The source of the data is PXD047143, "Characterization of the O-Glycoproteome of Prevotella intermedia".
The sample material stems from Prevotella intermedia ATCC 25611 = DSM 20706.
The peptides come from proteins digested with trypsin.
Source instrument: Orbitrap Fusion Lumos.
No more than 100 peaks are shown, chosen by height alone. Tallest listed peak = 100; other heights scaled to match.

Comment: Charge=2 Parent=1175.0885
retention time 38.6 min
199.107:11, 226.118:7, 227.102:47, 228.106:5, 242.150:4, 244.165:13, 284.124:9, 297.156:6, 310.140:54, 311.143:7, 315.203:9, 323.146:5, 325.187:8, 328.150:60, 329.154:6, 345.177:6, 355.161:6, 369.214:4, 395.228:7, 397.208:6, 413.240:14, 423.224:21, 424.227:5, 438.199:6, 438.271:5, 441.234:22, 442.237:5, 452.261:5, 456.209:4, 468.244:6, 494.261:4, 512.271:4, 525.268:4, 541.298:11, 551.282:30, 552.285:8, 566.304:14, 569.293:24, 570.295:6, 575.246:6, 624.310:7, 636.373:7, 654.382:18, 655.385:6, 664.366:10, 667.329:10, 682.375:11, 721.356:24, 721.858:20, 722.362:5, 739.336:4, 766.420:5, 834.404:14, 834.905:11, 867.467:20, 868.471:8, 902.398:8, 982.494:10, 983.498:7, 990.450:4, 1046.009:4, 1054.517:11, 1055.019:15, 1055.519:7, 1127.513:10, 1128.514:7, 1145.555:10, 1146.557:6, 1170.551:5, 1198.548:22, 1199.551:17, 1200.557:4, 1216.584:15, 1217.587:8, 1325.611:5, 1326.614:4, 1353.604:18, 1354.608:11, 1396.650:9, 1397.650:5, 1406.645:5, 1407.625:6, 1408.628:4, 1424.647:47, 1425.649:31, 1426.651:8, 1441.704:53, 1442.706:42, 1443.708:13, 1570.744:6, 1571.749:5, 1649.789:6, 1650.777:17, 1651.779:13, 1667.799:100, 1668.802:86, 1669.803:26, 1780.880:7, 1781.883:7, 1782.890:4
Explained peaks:
244.165 y2
315.203 y3
452.261 y4
566.304 y5
766.420 y7
867.467 y8
982.494 y9
1145.555 y10
1216.584 y11
1441.704 y13
721.356 y13++
1570.744 y14
1667.799 y15
834.404 y15++
1780.880 y16
1054.517 y19++
242.150 b3
468.244 b5
569.293 b6
682.375 b7
1649.789 y15-H2O
1650.777 y15-NH3
1046.009 y19-NH3++
551.282 b6-H2O
664.366 b7-H2O
541.298 a6
654.382 a7
199.107 internal PE-CO
226.118 internal PQ
227.102 internal PE
297.156 internal PQA
310.140 internal PET-H2O
323.146 internal NHA
328.150 internal PET
355.161 internal EPQ
397.208 internal GIPE
441.234 internal IPET
575.246 internal PQAYD
667.329 internal PETLPE
228.106 internal PE 13C
311.143 internal PET-H2O 13C
329.154 internal PET 13C
442.237 internal IPET 13C
552.285 b6-H2O 13C
570.295 b6 13C
655.385 a7 13C
721.858 y13++ 13C
722.362 y13++ 13C2
834.905 y15++ 13C
868.471 y8 13C
983.498 y9 13C
1055.019 y19++ 13C
1055.519 y19++ 13C2
1146.557 y10 13C
1217.587 y11 13C
1442.706 y13 13C
1443.708 y13 13C2
1571.749 y14 13C
1651.779 y15-NH3 13C
1668.802 y15 13C
1669.803 y15 13C2
1781.883 y16 13C
1782.890 y16 13C2
Possible identities:
1. AGIPETLPEPQAYDTSINHAPK	99%
Modifications: none | Formula: C104H161N27O35 | Theoretical neutral mass: 2348.1648 Da | Mass error: -1.0 ppm | Cleavages seen: 15 of 21 | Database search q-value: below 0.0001 | Species: Prevotella intermedia | Observed mass: 2348.162 Da